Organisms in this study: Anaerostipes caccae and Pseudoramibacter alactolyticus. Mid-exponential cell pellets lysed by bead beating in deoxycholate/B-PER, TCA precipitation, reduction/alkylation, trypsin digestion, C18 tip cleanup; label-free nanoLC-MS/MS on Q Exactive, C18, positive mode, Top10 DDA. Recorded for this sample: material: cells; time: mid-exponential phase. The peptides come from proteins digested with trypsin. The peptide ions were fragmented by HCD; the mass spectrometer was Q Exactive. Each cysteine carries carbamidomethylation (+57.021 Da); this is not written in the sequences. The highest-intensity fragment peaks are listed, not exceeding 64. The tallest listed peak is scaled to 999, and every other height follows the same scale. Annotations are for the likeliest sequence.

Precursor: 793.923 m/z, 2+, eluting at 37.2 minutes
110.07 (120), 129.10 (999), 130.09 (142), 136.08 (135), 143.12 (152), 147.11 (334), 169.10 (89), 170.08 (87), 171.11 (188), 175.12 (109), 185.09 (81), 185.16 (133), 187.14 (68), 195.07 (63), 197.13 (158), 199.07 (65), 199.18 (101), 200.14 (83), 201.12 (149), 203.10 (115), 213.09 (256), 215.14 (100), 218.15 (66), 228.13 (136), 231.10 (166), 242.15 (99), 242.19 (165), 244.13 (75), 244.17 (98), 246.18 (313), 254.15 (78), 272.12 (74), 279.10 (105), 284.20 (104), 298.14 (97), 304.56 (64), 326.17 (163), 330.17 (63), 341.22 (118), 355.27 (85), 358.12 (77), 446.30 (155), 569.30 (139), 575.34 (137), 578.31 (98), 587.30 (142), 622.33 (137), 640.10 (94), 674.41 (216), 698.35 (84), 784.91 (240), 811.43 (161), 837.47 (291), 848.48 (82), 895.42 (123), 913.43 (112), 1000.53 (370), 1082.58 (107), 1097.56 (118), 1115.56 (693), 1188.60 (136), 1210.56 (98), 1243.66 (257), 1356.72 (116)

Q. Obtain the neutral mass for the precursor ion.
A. It is 1585.831 Da, since (m/z − 1.00728) × 2 gives that value.

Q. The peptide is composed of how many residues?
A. A total of 13 residues.

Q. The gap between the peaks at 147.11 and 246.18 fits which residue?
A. The observed gap, 99.07, agrees with the residue mass of valine (V), 99.07.

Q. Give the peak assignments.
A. y1 at 147.11; y2 at 246.18; y4 at 446.30; y5 at 575.34; y6 at 674.41; y7 at 837.47; y8 at 1000.53; y9 at 1115.56; y10 at 1243.66; y10^2+ at 622.33; b2 at 231.10; b5 at 587.30; b7 at 913.43; y1-H2O at 129.10; y1-NH3 at 130.09; b2-H2O at 213.09; b3-H2O at 326.17; b5-H2O at 569.30; b7-H2O at 895.42; b10-H2O at 1210.56; a2 at 203.10; parent-H2O^2+ at 784.91; internal-TL-CO at 187.14; internal-TL-H2O at 197.13; internal-SL at 201.12; internal-TL at 215.14; internal-LK at 242.19; internal-KD at 244.13; internal-DY at 279.10; immonium Y at 136.08

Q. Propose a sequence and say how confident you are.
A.
1. ETLKDYYVESLVK (prob. 99%)

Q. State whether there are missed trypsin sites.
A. The number of missed sites is 1: after K4.